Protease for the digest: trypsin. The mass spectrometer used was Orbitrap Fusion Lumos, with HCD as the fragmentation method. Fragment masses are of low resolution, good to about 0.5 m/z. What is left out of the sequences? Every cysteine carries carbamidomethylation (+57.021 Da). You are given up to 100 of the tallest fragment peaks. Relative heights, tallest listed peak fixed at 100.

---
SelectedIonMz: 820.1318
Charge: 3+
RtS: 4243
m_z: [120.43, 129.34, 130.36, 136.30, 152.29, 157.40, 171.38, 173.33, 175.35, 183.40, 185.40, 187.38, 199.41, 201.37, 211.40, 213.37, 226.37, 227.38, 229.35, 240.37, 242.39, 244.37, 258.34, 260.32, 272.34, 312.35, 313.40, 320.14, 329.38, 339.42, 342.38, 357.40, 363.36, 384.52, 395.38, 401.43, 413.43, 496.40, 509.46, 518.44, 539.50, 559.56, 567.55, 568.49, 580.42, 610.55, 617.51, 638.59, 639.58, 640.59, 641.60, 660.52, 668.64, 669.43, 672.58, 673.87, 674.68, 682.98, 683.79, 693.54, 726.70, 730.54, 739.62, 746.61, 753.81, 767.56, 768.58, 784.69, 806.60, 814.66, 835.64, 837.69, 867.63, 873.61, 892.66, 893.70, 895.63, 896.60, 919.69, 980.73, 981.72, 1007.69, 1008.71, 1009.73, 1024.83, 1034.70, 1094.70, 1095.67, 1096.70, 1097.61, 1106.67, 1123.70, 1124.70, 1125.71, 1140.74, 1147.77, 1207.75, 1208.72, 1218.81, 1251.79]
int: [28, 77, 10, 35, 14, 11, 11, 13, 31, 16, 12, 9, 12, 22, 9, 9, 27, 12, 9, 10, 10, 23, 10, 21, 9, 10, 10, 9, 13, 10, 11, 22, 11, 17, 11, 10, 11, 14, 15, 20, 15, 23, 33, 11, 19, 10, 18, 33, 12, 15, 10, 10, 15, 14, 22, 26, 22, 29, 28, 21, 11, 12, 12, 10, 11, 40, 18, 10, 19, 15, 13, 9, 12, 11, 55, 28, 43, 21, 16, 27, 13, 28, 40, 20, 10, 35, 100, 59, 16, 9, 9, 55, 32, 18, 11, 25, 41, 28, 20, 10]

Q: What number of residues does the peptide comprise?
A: Residues: 22.

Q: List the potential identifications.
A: {"RLSPIAEQLDKISDGYISALLR": "probable, 90%"}

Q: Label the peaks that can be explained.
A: y1 175.35 | y3 401.43 | y5 559.56 | y6 672.58 | y7 835.64 | y8 892.66 | y9 1007.69 | y10 1094.70 | y11 1207.75 | y12^2 668.64 | b3 357.40 | b5 567.55 | b6 638.59 | b7 767.56 | b7^2 384.52 | b8 895.63 | b9 1008.71 | b10 1123.70 | b11 1251.79 | b12^2 682.98 | b13^2 726.70 | b10-NH3 1106.67 | a1 129.34 | a3 329.38 | a5 539.50 | a6 610.55 | a8 867.63 | a9 980.73 | Y immonium 136.30 | b5 isotope 568.49 | b6 isotope 639.58 | b7 isotope 768.58 | y8 isotope 893.70 | b8 isotope 896.60 | b9 isotope 1009.73 | y10 isotope 1095.67 | b10 isotope 1124.70 | y11 isotope 1208.72

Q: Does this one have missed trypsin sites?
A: 2, C-terminal to R1 and K11.